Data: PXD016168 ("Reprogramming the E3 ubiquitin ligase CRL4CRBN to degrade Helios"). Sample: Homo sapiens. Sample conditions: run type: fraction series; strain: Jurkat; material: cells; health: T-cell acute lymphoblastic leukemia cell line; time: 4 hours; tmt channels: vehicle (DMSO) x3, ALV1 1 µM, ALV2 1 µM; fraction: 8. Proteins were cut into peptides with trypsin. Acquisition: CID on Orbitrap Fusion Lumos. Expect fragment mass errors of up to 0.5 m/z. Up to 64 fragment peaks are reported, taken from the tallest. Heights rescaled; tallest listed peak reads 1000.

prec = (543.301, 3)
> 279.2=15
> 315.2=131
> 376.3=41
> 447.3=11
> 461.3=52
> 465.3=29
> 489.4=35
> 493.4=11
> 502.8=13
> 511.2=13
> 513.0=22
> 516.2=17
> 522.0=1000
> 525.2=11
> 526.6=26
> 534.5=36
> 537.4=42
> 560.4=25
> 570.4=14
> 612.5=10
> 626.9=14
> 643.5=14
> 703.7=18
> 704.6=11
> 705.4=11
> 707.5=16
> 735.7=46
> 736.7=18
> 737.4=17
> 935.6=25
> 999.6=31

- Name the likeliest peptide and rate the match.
  [TMT6plex]-RQDYEM[Oxidation]ALK[TMT6plex] 99%

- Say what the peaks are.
  315.2 = b3++; 376.3 = y1; 461.3 = b5++; 489.4 = y2; 537.4 = precursor-H2O+++; 560.4 = y3; 707.5 = y4; 999.6 = y6

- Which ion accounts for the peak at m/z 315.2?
  m/z 315.2: b3++, the first 3 residues (RQD), charge 2+.

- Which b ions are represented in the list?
  b3 and b5.

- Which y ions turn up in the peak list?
  y1, y2, y3, y4 and y6.

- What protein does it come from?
  Probable helicase with zinc finger domain (HELZ, P42694), residues 19 to 27.